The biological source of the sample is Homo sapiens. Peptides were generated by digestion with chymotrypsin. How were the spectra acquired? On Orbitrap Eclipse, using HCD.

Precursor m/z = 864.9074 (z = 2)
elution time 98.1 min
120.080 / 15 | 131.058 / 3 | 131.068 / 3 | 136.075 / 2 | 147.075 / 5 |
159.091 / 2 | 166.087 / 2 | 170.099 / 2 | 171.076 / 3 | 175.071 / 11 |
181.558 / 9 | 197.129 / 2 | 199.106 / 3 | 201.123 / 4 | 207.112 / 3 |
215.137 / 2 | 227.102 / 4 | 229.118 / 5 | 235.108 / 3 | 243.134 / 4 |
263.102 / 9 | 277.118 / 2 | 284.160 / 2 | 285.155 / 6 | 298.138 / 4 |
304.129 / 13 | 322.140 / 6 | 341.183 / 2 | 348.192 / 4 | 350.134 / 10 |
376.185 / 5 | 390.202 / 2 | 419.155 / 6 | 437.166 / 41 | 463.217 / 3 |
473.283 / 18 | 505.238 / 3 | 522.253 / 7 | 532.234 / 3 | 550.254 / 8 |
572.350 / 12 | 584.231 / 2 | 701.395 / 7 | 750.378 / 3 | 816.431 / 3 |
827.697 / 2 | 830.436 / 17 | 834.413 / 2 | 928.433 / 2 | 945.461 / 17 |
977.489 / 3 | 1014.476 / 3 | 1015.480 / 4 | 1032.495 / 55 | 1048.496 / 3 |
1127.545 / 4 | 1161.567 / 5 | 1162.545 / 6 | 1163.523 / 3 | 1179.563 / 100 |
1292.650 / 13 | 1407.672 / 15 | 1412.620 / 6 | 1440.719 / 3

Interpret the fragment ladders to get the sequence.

Charge 2+ and m/z 864.9074 put the neutral mass of the precursor at 1727.800 Da.

y-ion ladder, read starting at the C-terminus, from H2O plus a proton (19.018):
y? 473.283: +454.265 = a gap that this step does not resolve
y? 572.350: +99.067 = V
y? 701.395: +129.045 = E
y? 830.436: +129.041 = E
y? 945.461: +115.025 = D
y? 1032.495: +87.034 = S
y? 1179.563: +147.068 = F
y? 1292.650: +113.087 = L/I
y? 1407.672: +115.022 = D
From the end of the y ladder to the whole peptide (MH+): 321.14 = a gap that this step does not resolve

With a proton (1.007) as the starting point, the b ladder from the N-terminus reads:
b2 175.071: +174.064 = a mass that would fit S + S
b3 322.140: +147.069 = F
b4 437.166: +115.026 = D
b5 550.254: +113.088 = L/I
b? 1412.620: +862.366 = a gap that this step does not resolve
MH+ less water exceeds the last b ion by 298.18, corresponding to a gap that this step does not resolve

b 1412.620 plus y 473.283 differs from the neutral mass plus two protons by 156.09 = R

Reading, N- to C-terminus: <174.064>FDLFSDEEVR<298.18> (unresolved stretches are given as masses). L is written for L/I.

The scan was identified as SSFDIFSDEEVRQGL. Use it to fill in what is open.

The gap of 174.064 is SS, calculated 174.064.
The gap of 298.18 is QGL, calculated 298.164.
Total: 1727.800 Da calculated, 1727.800 Da from the precursor.

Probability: 0.99
Assigned peaks: imm(F) 120.08, a2 147.08, b2 175.07, int. DI-CO 201.12, int. SF-CO 207.11, int. DI 229.12, int. SF 235.11, int. FD 263.10, b3-H2O 304.13, b3 322.14, int. IFS 348.19, int. SFD 350.13, int. FDI 376.19, b4-H2O 419.16, b4 437.17, int. SFDI 463.22, y4 473.28, a5 522.25, b5 550.25, y5 572.35, y6 701.40, y7 830.44, y8-NH3 928.43, y8 945.46, y9-H2O 1014.48, y9 1032.50, y10-NH3 1162.55, y10 1179.56, y11 1292.65, y12 1407.67, b12 1412.62